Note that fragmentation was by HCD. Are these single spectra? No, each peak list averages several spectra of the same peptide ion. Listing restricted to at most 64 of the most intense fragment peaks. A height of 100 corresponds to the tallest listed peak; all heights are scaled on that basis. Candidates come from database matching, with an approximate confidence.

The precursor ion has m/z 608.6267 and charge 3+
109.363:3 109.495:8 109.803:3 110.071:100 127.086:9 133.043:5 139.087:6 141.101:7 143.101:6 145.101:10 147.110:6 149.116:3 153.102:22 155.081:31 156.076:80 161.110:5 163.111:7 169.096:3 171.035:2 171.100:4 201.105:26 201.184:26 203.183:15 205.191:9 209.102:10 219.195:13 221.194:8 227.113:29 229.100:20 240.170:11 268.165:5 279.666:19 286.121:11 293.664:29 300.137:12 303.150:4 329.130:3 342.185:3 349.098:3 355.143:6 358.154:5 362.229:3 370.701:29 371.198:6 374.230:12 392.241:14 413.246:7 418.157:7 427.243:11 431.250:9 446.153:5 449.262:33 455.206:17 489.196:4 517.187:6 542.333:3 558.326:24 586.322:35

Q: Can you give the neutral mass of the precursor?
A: First m/z − 1.00728, then × 3: 1822.858 Da.

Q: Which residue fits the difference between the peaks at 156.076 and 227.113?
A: Spacing 71.037 -> alanine (A), residue mass 71.037.

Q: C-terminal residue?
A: Histidine, written H.

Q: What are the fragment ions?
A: {"156.076": "y1 +H", "227.113": "y2 +A", "358.154": "y3 +M", "455.206": "y4 +P", "392.241": "b1 +[iTRAQ8plex]-S", "449.262": "b2 +G", "586.322": "b3 +H", "293.664": "b3++", "342.185": "b4++ +P", "370.701": "b5++ +G", "427.243": "b6++ +L", "209.102": "y2-H2O", "431.250": "b2-H2O", "558.326": "a3", "127.086": "PG-CO internal", "141.101": "AP-CO internal", "155.081": "PG internal", "169.096": "AP internal", "201.105": "PM-CO internal", "229.100": "PM internal", "268.165": "PGL internal", "286.121": "PMG internal", "300.137": "APM internal", "329.130": "C[Carbamidomethyl]AP internal", "349.098": "MGC[Carbamidomethyl] internal", "446.153": "PMGC[Carbamidomethyl] internal", "517.187": "PMGC[Carbamidomethyl]A internal", "110.071": "immonium H", "133.043": "immonium C(cam)", "371.198": "b5++ 13C"}

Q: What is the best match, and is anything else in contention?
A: [iTRAQ8plex]-SGHPGLPMGC[Carbamidomethyl]APMAH, probability 0.99

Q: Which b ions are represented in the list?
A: b1, b2, b3, b4, b5 and b6.